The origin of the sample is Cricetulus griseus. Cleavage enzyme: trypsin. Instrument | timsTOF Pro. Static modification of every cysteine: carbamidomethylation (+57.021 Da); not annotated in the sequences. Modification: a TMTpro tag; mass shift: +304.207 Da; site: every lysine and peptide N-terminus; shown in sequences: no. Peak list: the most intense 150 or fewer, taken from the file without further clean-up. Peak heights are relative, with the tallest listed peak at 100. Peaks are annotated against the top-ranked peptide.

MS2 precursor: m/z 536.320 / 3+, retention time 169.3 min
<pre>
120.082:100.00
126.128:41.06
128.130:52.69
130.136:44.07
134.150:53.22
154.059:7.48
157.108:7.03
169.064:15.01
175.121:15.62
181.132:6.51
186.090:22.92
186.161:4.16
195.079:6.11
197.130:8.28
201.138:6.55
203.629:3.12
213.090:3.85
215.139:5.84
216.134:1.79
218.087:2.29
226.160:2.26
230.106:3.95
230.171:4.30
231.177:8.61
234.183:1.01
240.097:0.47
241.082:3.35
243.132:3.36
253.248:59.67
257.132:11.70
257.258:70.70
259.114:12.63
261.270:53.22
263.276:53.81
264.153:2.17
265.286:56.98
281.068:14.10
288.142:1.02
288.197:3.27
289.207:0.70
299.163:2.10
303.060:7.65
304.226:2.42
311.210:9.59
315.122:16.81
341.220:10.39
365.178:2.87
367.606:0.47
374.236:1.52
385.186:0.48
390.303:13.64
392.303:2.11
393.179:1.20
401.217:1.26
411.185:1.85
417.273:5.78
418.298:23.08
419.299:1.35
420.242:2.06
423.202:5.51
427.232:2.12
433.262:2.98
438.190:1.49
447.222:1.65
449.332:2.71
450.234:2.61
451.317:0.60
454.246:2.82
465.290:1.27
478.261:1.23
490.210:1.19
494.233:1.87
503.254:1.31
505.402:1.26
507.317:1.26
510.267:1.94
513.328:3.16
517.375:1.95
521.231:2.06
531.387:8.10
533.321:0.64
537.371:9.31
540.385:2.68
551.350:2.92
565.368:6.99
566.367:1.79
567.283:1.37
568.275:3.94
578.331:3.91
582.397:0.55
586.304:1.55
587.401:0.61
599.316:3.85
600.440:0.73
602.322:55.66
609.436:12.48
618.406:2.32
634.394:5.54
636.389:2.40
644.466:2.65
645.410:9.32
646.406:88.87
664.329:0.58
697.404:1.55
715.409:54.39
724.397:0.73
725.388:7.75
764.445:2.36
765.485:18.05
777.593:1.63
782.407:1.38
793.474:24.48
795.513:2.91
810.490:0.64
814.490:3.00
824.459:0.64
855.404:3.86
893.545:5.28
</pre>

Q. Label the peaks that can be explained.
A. y1 (175.121), y2 (288.197), y5 (602.322), y6 (715.409), y7 (814.490), b1 (418.298), b2 (531.387), b3 (646.406), b4 (793.474), y1-H2O (157.108), y4-H2O++ (264.153), y6-H2O (697.404), a1 (390.303), a3 (618.406), a4 (765.485), Imm-F (120.082), tag reporter (126.128), tag reporter (128.130), tag reporter (130.136), tag reporter (134.150), b1 iso1 (419.299)

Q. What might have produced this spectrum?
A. LLDFVLGQEIR 95%